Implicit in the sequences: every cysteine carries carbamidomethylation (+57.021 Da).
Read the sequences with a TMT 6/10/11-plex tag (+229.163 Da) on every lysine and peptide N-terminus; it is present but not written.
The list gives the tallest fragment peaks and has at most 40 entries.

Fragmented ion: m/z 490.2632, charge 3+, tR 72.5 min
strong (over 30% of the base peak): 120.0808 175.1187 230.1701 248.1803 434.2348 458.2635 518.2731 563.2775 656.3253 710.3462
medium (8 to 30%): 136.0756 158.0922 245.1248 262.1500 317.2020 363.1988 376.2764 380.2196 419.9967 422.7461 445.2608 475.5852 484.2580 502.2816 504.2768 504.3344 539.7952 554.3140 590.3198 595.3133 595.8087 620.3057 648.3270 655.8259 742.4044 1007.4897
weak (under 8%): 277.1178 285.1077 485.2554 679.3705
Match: SQGTRFEATSR 0.99
Modifications: only the fixed ones
Molecular formula: C58[13C]4H102N19[15N]O21
Mass error: +3.0 ppm
Intensity explained: 56%
Bonds covered: 9 of 10
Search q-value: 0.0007
Protein: Lactosylceramide 4-alpha-galactosyltransferase (A4GALT, Q9NPC4)
Position in protein: 321-331
Species: Homo sapiens
Order not shown by the fragments: T4-R5
Ions assigned: 230.17 is whole tag, 175.12 is y1, 434.23 is y4, 710.35 is y6, 518.27 is b7^2, 563.28 is y5, 120.08 is immonium F, 158.09 is y1-NH3, 742.40 is b5-NH3, 317.20 is b1, 502.28 is b3, 245.12 is y2-NH3, 380.22 is b5^2, 1007.49 is y9-NH3, 262.15 is y2, 595.81 is b9-NH3^2, 445.26 is b2, 363.20 is y3, 595.31 is b9-H2O^2, 277.12 is internal-FE, 485.26 is b3-NH3

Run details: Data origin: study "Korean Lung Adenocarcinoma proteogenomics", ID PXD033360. Sample origin: Homo sapiens. Experimental condition: material: lung tissue; clinical group: never-smoker lung adenocarcinoma without EGFR or ALK alteration; extract: tryptic peptides, high-pH reversed-phase fraction, global proteome; fraction: 1. Digestion enzyme: trypsin. Spectra were recorded on Q Exactive using HCD fragmentation.